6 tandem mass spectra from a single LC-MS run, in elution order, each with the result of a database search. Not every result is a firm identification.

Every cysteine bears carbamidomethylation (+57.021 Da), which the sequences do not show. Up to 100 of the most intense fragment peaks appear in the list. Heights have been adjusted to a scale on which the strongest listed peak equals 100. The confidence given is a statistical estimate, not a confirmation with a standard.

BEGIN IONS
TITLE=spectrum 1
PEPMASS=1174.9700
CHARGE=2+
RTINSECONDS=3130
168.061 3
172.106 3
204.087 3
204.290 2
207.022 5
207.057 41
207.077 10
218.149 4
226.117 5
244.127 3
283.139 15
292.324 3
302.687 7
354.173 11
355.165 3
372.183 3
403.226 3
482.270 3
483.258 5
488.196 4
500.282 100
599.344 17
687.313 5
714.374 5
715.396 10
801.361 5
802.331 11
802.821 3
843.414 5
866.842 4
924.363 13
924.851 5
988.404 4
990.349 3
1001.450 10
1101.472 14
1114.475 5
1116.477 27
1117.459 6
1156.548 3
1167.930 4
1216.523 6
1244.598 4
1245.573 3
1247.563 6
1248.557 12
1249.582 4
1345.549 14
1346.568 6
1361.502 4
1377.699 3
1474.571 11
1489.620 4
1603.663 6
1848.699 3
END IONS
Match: EEDEEDKEEDEEEDVPGQAK (90%)
Modified residues: none; Observed mass: 2347.925 Da
Fragment ions: 218.149 y2, 403.226 y4, 500.282 y5, 599.344 y6, 714.374 y7, 843.414 y8, 1216.523 y11, 1345.549 y12, 988.404 y17^2, 483.258 y5-NH3, 283.139 PGQ internal, 354.173 PGQA internal

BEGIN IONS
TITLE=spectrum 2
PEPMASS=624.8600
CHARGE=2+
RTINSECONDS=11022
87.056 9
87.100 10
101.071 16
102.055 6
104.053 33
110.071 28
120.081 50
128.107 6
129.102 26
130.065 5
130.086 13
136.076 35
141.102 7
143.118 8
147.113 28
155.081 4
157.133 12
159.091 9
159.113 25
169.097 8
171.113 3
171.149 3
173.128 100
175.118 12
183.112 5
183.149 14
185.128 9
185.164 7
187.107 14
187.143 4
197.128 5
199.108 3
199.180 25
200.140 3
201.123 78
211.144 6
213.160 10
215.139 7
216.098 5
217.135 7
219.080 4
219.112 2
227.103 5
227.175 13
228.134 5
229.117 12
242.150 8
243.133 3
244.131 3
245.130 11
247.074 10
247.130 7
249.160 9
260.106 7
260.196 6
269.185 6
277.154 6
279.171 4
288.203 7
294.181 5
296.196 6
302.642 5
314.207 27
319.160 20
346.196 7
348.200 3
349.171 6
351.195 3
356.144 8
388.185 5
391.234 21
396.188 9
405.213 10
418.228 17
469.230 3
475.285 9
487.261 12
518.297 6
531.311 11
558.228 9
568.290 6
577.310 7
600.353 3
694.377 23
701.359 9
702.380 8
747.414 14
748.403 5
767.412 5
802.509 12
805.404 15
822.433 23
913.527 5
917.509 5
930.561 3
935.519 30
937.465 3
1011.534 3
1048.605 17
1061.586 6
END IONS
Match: SLLLQYLVGDK (99%)
Modified residues: none; Observed mass: 1247.705 Da
Fragment ions: 147.113 y1, 319.160 y3, 418.228 y4, 531.311 y5, 694.377 y6, 822.433 y7, 935.519 y8, 1048.605 y9, 201.123 b2, 314.207 b3, 930.561 b8, 129.102 y1-H2O, 130.086 y1-NH3, 244.131 y2-H2O, 805.404 y7-NH3, 917.509 y8-H2O, 183.112 b2-H2O, 296.196 b3-H2O, 173.128 a2, 405.213 LQY internal, 518.297 LLQY internal, 101.071 immonium Q, 136.076 immonium Y

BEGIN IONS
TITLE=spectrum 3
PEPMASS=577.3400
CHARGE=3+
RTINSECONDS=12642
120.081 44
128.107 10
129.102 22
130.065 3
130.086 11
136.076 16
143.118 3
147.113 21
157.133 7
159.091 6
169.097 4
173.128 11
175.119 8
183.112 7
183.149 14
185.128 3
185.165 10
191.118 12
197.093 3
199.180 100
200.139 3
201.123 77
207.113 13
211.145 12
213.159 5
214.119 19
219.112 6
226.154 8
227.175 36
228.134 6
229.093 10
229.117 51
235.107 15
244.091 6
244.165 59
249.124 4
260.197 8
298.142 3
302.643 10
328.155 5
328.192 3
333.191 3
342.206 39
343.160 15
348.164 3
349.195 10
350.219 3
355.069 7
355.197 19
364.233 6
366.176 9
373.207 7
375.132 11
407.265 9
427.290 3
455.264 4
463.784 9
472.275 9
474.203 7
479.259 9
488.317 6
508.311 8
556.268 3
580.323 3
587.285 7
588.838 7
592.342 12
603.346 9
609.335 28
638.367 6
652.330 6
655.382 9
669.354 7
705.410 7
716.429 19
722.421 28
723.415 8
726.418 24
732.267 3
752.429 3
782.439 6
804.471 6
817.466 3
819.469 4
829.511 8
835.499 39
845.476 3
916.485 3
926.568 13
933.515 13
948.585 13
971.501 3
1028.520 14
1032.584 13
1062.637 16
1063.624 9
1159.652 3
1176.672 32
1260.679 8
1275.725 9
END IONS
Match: ILDIVNNLLLHVEPK (90%)
Modified residues: none; Observed mass: 1728.998 Da
Fragment ions: 147.113 y1, 244.165 y2, 373.207 y3, 472.275 y4, 609.335 y5, 722.421 y6, 835.499 y7, 948.585 y8, 1062.637 y9, 1176.672 y10, 588.838 y10^2, 1275.725 y11, 638.367 y11^2, 752.429 y13^2, 227.175 b2, 342.206 b3, 782.439 b7, 129.102 y1-H2O, 130.086 y1-NH3, 226.154 y2-H2O, 355.197 y3-H2O, 1159.652 y10-NH3, 580.323 y10-NH3^2, 199.180 a2, 348.164 HVE-H2O internal, 350.219 LHV internal, 364.233 LLH internal, 366.176 HVE internal, 455.264 NNLL internal, 479.259 LHVE internal

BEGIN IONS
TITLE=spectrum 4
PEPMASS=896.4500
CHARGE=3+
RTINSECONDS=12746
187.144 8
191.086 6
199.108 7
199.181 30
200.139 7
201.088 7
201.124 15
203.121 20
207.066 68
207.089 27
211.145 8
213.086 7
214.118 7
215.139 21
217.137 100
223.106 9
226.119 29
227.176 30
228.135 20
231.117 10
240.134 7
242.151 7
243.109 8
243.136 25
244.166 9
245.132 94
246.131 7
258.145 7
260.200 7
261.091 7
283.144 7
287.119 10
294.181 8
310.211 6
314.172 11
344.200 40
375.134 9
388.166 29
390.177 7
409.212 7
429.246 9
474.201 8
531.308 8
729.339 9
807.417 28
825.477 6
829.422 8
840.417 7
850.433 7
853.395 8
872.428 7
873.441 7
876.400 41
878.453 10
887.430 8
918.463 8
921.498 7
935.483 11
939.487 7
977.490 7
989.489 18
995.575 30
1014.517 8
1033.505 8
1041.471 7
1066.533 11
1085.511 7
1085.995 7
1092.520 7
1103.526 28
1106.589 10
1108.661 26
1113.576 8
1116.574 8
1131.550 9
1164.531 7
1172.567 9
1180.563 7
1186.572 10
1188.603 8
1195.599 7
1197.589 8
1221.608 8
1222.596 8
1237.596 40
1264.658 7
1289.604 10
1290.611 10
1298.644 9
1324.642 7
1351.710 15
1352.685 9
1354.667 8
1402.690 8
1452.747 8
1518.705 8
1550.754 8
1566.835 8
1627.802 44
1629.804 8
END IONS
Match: IMVMENVNKPQLWNIFNQVTMH at M+1 (85%); IMVMEN(+0.98)VNKPQLWNIFNQVTMH (5%)
Modified residues: none; Observed mass: 2686.328 Da (M+1 peak)
Fragment ions under the best match: 287.119 y2, 388.166 y3, 729.339 y6, 876.400 y7, 989.489 y8, 1103.526 y9, 1289.604 y10, 1402.690 y11, 1627.802 y13, 878.453 y14^2, 935.483 y15^2, 1221.608 y20^2, 245.132 b2, 344.200 b3, 1085.511 y9-H2O, 1033.505 y17-NH3^2, 840.417 b14-H2O^2, 217.137 a2, 375.134 MEN internal, 390.177 FNQ internal, 474.201 VMEN internal, 1290.611 y10 iso1

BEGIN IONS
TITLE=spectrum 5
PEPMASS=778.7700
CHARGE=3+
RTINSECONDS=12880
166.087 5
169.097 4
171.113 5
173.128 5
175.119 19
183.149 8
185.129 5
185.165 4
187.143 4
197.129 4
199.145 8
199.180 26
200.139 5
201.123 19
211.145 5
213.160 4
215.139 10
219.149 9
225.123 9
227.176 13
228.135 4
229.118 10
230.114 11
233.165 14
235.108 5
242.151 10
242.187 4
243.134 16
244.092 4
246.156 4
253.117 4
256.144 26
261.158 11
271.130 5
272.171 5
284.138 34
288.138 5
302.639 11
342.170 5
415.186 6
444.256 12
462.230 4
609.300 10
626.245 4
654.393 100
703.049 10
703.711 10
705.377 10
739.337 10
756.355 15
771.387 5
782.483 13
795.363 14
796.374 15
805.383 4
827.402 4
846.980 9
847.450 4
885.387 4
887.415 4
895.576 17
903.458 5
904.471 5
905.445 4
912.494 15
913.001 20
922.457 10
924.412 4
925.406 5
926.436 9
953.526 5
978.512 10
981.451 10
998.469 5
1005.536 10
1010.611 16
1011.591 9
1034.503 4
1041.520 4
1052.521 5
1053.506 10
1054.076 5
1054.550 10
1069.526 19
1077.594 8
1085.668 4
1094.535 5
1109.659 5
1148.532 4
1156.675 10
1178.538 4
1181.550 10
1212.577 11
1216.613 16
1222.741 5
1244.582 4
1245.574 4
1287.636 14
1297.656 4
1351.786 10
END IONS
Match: LLPWMNNIELVDLKPLPTAR at M+1 (75%); LLPWMN(+0.98)NIELVDLKPLPTAR (10%); LLPWMNN(+0.98)IELVDLKPLPTAR (5%)
Observed mass: 2333.288 Da (M+1 peak)
Fragment ions under the best match: 175.119 y1, 246.156 y2, 444.256 y4, 654.393 y6, 782.483 y7, 895.576 y8, 1010.611 y9, 1109.659 y10, 1222.741 y11, 1351.786 y12, 846.980 y15^2, 912.494 y16^2, 1005.536 y17^2, 1054.076 y18^2, 703.049 y18^3, 227.176 b2, 1094.535 b9-NH3, 199.180 a2, 913.001 y16^2 iso1

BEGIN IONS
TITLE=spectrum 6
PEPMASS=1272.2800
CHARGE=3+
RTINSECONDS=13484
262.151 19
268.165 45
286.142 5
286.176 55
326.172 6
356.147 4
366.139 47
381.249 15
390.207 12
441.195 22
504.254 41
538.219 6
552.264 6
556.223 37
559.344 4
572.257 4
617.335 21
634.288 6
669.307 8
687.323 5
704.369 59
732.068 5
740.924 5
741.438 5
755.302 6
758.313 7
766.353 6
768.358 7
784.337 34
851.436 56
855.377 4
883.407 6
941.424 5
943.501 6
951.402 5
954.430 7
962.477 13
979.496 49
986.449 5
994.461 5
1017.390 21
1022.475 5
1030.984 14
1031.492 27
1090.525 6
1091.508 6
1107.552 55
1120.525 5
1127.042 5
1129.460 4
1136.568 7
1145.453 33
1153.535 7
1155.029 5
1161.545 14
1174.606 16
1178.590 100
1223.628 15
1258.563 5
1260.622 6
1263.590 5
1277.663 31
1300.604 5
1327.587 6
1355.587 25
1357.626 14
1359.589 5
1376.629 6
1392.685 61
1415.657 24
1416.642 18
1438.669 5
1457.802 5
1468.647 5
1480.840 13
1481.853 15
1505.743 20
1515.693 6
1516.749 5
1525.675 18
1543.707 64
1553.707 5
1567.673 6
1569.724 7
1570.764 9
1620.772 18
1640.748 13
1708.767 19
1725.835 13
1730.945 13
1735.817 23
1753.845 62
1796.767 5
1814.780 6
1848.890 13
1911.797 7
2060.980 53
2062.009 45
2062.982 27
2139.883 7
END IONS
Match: AITLPEEFHDFDQPLPDLDDIDVAQQFSLNQSR at M+1 (90%)
Modified residues: none; Observed mass: 3813.818 Da (M+1 peak)
Fragment ions: 262.151 y2, 390.207 y3, 504.254 y4, 617.335 y5, 704.369 y6, 851.436 y7, 979.496 y8, 1107.552 y9, 1178.590 y10, 1277.663 y11, 1392.685 y12, 1505.743 y13, 1620.772 y14, 1735.817 y15, 1848.890 y16, 2060.980 y18, 1030.984 y18^2, 286.176 b3, 1153.535 b10, 1300.604 b11, 1415.657 b12, 1543.707 b13, 1640.748 b14, 1753.845 b15, 1155.029 b20^2, 962.477 y8-NH3, 1090.525 y9-NH3, 1161.545 y10-NH3, 1260.622 y11-NH3, 1022.475 y18-NH3^2, 1127.042 y20-H2O^2, 268.165 b3-H2O, 381.249 b4-H2O, 1525.675 b13-H2O, 2062.009 b18-NH3, 1031.492 b18-NH3^2, 1725.835 a15, 326.172 LPD internal, 356.147 PEE internal, 441.195 PDLD internal, 556.223 PDLDD internal, 669.307 PDLDDI internal, 755.302 PEEFHD internal

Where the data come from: Species of origin: Homo sapiens. Sample conditions: strain: OVISE; material: cultured cells; genotype: ARID1A mutant with tet-inducible wild-type ARID1A; treatment: vehicle (DMSO); time: 96 h; medium: RPMI 1640 with 10% fetal calf serum. Note that fragmentation was by HCD.